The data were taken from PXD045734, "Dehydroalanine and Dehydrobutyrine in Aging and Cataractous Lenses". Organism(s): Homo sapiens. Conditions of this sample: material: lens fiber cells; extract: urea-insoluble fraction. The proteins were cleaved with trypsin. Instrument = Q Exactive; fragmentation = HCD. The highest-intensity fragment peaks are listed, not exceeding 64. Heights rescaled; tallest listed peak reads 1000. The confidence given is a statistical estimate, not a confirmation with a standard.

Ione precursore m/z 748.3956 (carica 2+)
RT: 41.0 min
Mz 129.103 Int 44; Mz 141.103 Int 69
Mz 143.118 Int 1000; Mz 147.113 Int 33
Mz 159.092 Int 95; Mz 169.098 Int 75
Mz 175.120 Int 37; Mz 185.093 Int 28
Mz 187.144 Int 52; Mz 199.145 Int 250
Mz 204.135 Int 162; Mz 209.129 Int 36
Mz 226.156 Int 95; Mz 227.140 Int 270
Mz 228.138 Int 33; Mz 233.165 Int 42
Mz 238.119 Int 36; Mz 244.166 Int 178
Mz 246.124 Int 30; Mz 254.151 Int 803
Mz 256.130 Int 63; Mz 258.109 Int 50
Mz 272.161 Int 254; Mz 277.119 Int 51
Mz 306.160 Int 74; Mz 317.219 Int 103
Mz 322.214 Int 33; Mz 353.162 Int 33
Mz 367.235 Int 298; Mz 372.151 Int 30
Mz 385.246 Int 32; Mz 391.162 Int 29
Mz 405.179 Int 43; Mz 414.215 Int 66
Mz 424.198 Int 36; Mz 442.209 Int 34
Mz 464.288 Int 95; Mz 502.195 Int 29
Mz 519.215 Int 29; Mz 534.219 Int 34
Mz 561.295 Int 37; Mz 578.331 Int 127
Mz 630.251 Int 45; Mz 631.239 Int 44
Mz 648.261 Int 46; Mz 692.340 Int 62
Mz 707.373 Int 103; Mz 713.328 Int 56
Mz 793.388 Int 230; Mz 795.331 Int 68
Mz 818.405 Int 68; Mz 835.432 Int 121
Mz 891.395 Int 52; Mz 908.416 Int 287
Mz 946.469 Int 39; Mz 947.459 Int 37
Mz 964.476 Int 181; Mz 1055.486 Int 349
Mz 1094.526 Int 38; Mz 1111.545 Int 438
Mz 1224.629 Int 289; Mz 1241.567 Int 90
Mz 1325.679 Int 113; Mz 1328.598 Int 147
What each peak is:
* 147.113 = y1
* 204.135 = y2
* 317.219 = y3
* 464.288 = y4
* 578.331 = y5
* 707.373 = y6
* 835.432 = y7
* 964.476 = y8
* 1111.545 = y9
* 1224.629 = y10
* 1325.679 = y11
* 272.161 = b2
* 385.246 = b3
* 129.103 = y1-18
* 818.405 = y7-17
* 946.469 = y8-18
* 1094.526 = y9-17
* 254.151 = b2-18
* 367.235 = b3-18
* 143.118 = a1
* 244.166 = a2
* 258.109 = int. EQ
* 277.119 = int. FE
* 372.151 = int. QEN
* 391.162 = int. ENF
* 405.179 = int. FEQ
* 534.219 = int. FEQE
Hits:
  [+57.0215]-LTIFEQENFLGK	0.85
  none of these	0.15
Matched intensity: 61% | Residues whose order the peaks leave open: none